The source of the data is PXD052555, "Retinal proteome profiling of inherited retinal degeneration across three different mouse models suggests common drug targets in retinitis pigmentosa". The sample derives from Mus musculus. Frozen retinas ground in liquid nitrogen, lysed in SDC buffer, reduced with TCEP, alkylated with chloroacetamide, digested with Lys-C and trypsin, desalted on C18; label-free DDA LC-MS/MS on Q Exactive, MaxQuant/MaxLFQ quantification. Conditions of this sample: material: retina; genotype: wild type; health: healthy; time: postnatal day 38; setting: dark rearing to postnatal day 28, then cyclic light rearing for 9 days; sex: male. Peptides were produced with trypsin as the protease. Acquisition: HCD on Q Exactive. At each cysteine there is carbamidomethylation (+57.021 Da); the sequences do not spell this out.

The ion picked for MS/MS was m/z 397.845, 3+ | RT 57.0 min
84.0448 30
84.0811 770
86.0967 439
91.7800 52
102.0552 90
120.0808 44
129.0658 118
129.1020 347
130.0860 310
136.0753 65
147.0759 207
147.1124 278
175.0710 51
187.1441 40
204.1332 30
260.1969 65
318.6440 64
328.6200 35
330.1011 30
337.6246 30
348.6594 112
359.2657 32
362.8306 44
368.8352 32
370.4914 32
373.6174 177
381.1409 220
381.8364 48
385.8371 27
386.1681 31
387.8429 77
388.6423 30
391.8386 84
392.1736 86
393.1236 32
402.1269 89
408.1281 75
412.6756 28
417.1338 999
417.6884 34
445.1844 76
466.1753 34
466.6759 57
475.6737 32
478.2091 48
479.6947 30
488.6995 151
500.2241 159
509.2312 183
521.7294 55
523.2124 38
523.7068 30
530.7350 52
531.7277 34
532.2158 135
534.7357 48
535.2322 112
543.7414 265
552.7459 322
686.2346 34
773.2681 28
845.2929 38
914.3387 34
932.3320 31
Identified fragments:
84.0811,immonium K-NH3
86.0967,immonium L/I
129.1020,y1-H2O
130.0860,y1-NH3
136.0753,immonium Y
147.0759,a2
147.1124,y1
175.0710,b2
260.1969,y2
359.2657,y3
368.8352,y10(3+)
391.8386,precursor-H2O(3+)
392.1736,precursor-NH3(3+)
500.2241,y9-H2O(2+)
509.2312,y9(2+)
543.7414,y10-H2O(2+)
552.7459,y10(2+)
932.3320,b9
Suggested sequence: SSGTSYPDVLK, carrying a calcium ion in place of two protons (+37.947 Da) at an undetermined site
Reliability: 90%
Other contenders: -
Source protein: Serine protease 1 (PRSS1, P00760); Position in protein: 149-159; Species: Bos taurus